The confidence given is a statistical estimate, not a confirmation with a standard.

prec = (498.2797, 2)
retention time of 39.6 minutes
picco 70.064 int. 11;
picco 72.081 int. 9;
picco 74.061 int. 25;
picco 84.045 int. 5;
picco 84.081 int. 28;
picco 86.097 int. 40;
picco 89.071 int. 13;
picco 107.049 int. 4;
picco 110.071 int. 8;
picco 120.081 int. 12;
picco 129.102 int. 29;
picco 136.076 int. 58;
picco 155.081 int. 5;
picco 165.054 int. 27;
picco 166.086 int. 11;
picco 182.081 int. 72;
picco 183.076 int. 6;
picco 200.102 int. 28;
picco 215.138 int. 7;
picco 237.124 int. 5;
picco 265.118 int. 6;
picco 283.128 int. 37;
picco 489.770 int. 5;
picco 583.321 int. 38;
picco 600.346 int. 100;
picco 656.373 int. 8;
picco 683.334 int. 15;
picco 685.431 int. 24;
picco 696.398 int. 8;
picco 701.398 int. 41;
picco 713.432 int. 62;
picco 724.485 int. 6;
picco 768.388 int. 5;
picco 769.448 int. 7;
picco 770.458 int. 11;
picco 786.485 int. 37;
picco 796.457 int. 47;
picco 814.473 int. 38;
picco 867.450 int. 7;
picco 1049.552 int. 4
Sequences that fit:
1. KVRTDITY | 99%
PTMs: none
Chemical formula: C44H74N12O14
Theoretical neutral mass: 994.5447 Da
Protein match: Small ribosomal subunit protein eS4, X isoform (RPS4X, P62701)
Position in protein: 75-82
Taxon: Homo sapiens
Measured neutral mass: 994.545 Da
Order not shown by the fragments: R3-D5
Interpreted peaks:
y1 +Y: 182.081
y2 +T: 283.128
y6: 768.388
y7 +V: 867.450
b5: 600.346
b6 +I: 713.432
b7 +T: 814.473
y2-H2O: 265.118
b5-NH3: 583.321
b6-NH3: 696.398
a6: 685.431
a7: 786.485
precursor-NH3^2: 489.770
internal-IT: 215.138
imm(V): 72.081
imm(T): 74.061
imm(K-NH3): 84.081
imm(L/I): 86.097
imm(Y): 136.076

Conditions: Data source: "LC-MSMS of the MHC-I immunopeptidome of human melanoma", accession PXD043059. Species of origin: Homo sapiens. Recorded for this sample: extract: MHC class I immunoprecipitated peptides. The peptides under study were measured in the absence of a protease digestion step. The peptides were measured on orbitrap.